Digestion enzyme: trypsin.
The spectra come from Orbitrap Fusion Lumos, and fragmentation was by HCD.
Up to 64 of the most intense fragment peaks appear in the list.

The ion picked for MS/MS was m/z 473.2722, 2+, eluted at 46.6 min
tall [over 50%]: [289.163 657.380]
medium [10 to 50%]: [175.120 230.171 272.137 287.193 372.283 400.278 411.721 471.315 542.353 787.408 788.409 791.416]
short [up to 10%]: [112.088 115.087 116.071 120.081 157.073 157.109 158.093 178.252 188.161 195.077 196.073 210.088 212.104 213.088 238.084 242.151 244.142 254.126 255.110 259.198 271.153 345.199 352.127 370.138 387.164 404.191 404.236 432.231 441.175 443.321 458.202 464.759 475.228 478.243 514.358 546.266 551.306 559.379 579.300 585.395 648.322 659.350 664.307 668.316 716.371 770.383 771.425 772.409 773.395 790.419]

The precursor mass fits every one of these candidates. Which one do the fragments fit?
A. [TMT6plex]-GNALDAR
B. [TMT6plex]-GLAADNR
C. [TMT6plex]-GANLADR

Selected: B, [TMT6plex]-GLAADNR. b and y ions matched in the spectrum: 4 for A, 12 for B and 4 for C.

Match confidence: 99%
Peak labels: 112.088 immonium R-NH3, 157.109 y(1)-H2O, 158.093 y(1)-NH3, 175.120 y(1), 230.171 tag ion, 259.198 a(1), 271.153 y(2)-H2O, 272.137 y(2)-NH3, 287.193 b(1), 289.163 y(2), 372.283 a(2), 387.164 y(3)-NH3, 400.278 b(2), 404.191 y(3), 443.321 a(3), 458.202 y(4)-NH3, 464.759 prec-NH3^2, 471.315 b(3), 475.228 y(4), 514.358 a(4), 542.353 b(4), 546.266 y(5), 657.380 b(5), 659.350 y(6), 771.425 b(6)